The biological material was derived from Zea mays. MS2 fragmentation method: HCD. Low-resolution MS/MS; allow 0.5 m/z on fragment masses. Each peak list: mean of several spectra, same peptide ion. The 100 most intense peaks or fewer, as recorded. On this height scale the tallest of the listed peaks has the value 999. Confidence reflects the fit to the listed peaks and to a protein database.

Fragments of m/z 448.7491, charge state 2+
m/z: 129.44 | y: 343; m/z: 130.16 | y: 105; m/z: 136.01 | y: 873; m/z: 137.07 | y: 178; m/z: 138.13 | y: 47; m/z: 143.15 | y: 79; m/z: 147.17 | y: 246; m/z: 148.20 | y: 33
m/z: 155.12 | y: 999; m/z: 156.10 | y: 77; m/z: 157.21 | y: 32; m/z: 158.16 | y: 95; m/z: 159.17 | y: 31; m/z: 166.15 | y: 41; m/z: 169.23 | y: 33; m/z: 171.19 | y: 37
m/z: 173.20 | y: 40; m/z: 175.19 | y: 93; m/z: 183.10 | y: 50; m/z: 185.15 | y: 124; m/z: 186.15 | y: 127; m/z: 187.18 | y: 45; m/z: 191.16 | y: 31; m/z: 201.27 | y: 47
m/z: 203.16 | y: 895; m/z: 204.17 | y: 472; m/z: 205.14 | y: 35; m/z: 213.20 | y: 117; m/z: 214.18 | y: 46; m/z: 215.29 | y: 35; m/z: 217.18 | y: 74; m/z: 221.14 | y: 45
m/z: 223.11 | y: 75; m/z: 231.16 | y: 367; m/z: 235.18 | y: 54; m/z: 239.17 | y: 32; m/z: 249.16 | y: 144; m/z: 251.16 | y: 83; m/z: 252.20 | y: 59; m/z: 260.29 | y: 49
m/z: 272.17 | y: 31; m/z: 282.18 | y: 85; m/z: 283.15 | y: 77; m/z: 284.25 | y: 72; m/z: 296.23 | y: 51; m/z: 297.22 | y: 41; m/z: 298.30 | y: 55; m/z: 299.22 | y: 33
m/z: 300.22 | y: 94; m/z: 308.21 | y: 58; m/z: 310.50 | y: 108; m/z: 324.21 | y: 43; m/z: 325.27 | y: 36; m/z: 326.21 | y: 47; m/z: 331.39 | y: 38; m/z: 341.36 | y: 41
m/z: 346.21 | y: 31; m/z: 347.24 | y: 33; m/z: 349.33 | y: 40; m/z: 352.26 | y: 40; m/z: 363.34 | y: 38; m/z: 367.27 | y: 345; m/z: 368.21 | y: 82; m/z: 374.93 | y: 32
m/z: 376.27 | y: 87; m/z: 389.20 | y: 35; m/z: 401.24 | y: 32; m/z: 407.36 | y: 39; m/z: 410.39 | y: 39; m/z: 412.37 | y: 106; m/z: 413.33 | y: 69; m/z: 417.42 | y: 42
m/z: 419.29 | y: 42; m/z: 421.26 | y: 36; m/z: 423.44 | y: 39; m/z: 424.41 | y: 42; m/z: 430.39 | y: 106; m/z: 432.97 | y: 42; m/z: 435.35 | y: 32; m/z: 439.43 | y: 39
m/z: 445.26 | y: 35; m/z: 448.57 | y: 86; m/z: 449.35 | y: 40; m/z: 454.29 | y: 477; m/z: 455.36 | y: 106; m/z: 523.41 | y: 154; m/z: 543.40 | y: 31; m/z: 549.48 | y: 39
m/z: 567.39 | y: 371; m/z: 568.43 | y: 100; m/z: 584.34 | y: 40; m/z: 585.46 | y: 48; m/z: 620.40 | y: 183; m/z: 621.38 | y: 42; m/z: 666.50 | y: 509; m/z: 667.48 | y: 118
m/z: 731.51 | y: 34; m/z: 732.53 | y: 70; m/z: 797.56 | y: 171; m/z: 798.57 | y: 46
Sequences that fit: {"VMVLSYGK": "confident"}
Modifications: none; Chemical formula: C41H69N9O11S; Calculated monoisotopic mass: 895.4837 Da; Matched intensity: 45%; Bond coverage: 6 of 7; Order not fixed by the main ion series: Y6-G7
Ions assigned:
203.16 → a2
136.01 → immonium Y
666.50 → y6
454.29 → y4
567.39 → y5
231.16 → b2
367.27 → y3
147.17 → y1
797.56 → y7
186.15 → y2-H2O
667.48 → y6 M+1
213.20 → b2-H2O
455.36 → y4 M+1
130.16 → y1-NH3
568.43 → y5 M+1
368.21 → y3 M+1
732.53 → b7-H2O
798.57 → y7 M+1